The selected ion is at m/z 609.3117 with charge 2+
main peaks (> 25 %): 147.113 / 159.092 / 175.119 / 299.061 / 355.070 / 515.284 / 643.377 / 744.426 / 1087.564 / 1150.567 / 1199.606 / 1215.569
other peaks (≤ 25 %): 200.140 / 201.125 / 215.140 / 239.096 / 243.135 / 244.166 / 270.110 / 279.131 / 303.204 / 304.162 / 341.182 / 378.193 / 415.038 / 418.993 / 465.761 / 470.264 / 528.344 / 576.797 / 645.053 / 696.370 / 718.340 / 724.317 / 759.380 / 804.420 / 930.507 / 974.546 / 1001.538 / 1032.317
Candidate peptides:
- ESAWTKPDGVK (0.99)
Elemental formula: C54H84N14O18; Monoisotopic mass: 1216.6088 Da; Precursor error: +0.0 ppm; Backbone bonds with an ion: 7 of 10; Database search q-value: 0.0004; Protein match: Transcription elongation regulator 1 (TCERG1, O14776); Taxon: Homo sapiens; Order taken from the database: E1-S2, P7-D8, G9-V10
Interpreted peaks:
mz,ion
147.113,y1
159.092,Imm-W
270.110,b3-H2O
303.204,y3
341.182,internal KPD
465.761,y8++
515.284,y5
643.377,y6
744.426,y7
930.507,y8
1001.538,y9

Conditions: The specimen is from Homo sapiens. Recorded for this sample: strain: HCT116; material: cells; treatment: doxorubicin and biotin; dose: doxorubicin 1 µM; biotin 50 µM; time: 24 h; medium: McCoy's 5A with dialyzed FBS; extract: streptavidin enrichment of biotinylated proteins. The protein sample was treated with trypsin for digestion. Source instrument: Q Exactive. Fragment peaks have been charge-reduced to 1+ wherever their charge could be determined.